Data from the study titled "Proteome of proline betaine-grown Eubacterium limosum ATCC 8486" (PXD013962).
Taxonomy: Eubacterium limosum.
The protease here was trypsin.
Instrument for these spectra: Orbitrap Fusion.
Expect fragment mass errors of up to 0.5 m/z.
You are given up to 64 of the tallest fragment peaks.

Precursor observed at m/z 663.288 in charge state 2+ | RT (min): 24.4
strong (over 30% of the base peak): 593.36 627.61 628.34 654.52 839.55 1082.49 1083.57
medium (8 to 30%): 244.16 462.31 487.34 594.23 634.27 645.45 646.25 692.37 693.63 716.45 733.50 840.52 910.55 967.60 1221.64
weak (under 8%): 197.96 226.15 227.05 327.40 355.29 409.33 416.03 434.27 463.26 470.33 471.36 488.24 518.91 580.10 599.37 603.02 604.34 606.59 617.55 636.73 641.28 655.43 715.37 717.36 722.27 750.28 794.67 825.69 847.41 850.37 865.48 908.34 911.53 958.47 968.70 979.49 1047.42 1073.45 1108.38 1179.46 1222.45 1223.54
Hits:
1) NEN(deam)GAFVMDEAK (prob. 98%)
Theoretical neutral mass: 1324.5605 Da | Bonds covered: 10 of 11 | Precursor neutral mass: 1324.561 Da | Order not fixed by the main ion series: N1-E2
Labelled peaks: 462.31 [y(4)], 593.36 [y(5)], 692.37 [y(6)], 839.55 [y(7)], 910.55 [y(8)], 967.60 [y(9)], 1082.49 [y(10)], 244.16 [b(2)], 416.03 [b(4)], 487.34 [b(5)], 634.27 [b(6)], 733.50 [b(7)], 979.49 [b(9)], 1108.38 [b(10)], 1179.46 [b(11)], 226.15 [b(2)-18], 470.33 [b(5)-17], 715.37 [b(7)-18], 716.45 [b(7)-17], 847.41 [b(8)-17], 654.52 [precursor-18^2+], 463.26 [y(4) iso1], 488.24 [b(5) iso1], 594.23 [y(5) iso1], 717.36 [b(7)-17 iso1], 840.52 [y(7) iso1], 911.53 [y(8) iso1], 968.70 [y(9) iso1], 1083.57 [y(10) iso1]